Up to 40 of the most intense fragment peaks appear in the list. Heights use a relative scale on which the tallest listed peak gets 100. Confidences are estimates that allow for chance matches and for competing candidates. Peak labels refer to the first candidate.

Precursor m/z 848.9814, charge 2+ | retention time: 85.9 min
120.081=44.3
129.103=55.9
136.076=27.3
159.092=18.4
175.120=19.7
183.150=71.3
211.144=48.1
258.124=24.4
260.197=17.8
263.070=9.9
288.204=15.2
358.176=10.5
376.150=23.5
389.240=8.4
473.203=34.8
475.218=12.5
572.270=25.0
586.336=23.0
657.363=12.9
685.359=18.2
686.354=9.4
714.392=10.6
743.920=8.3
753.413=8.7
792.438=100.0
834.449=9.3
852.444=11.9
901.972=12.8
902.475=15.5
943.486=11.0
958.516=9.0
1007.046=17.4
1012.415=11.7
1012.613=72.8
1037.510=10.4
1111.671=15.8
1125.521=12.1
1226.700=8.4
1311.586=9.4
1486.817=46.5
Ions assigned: 260.197 is y2 | 389.240 is y3 | 1012.613 is y10 | 1111.671 is y11 | 1226.700 is y12 | 1486.817 is y14 | 792.438 is y15 2+ | 211.144 is b2 | 685.359 is b6 | 129.103 is y1-H2O | 183.150 is a2 | 657.363 is a6 | 358.176 is int PPY | 376.150 is int PYD | 473.203 is int PPYD | 475.218 is int PYDV | 572.270 is int PPYDV | 136.076 is imm Y
Best match: LPPYDVPGIASVVELK, probability 0.90
Molecular formula: C80H129N17O23
Monoisotopic mass: 1695.9447 Da
Source protein: Nuclear pore complex protein Nup160 (Nup160, Q9Z0W3)
Residues: 209-224

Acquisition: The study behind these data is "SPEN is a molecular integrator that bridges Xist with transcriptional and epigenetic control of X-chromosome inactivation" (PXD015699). The biological material was derived from Mus musculus. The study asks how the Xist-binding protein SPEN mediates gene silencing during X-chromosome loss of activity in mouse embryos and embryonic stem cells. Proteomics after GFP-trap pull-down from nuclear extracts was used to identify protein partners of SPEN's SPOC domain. Experimental condition: material: nuclear extract; extract: GFP-trap immunoprecipitate. Proteolysis: trypsin. MS/MS on Q Exactive HF-X, fragmentation by HCD.